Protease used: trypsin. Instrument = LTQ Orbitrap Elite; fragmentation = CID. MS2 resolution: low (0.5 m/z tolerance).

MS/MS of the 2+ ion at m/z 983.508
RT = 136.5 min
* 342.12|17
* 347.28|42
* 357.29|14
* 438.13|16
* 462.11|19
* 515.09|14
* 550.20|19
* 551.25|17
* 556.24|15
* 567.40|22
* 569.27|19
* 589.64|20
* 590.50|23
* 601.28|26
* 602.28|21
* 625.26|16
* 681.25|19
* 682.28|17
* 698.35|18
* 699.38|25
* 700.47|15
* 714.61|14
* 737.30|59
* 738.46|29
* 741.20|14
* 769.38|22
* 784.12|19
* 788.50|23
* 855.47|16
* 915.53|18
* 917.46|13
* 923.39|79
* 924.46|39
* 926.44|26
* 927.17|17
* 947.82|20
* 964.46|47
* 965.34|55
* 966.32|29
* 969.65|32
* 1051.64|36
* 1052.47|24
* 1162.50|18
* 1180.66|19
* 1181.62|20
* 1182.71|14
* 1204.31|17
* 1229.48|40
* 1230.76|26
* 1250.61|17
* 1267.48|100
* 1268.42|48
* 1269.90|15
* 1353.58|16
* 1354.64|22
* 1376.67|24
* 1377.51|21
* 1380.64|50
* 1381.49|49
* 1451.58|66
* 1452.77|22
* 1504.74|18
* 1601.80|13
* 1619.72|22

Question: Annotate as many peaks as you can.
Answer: 347.28 (y3), 462.11 (y4), 737.30 (y7), 923.39 (y8), 1051.64 (y9), 1180.66 (y10), 1267.48 (y11), 1380.64 (y12), 1451.58 (y13), 515.09 (b5), 699.38 (b7), 915.53 (b9), 1229.48 (b11), 1376.67 (b12), 1504.74 (b14), 1619.72 (b15), 1162.50 (y10-H2O), 1250.61 (y11-NH3), 569.27 (b6-NH3), 681.25 (b7-H2O), 769.38 (b8-NH3), 1601.80 (b15-H2O), 700.47 (b7 iso1), 738.46 (y7 iso1), 924.46 (y8 iso1), 1052.47 (y9 iso1), 1268.42 (y11 iso1), 1377.51 (b12 iso1), 1381.49 (y12 iso1), 1452.77 (y13 iso1)

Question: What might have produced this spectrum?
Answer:
#1 DGTLQALSEKWFGADVTK - near certain, 99%

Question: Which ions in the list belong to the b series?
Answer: b5, b7, b9, b11, b12, b14 and b15.

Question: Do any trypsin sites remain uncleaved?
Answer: 1 missed: after K10.

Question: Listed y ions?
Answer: y3, y4, y7, y8, y9, y10, y11, y12 and y13.

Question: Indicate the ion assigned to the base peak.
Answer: Peak at m/z 1267.48, assigned y11: the last 11 residues (SEKWFGADVTK), charge 1+.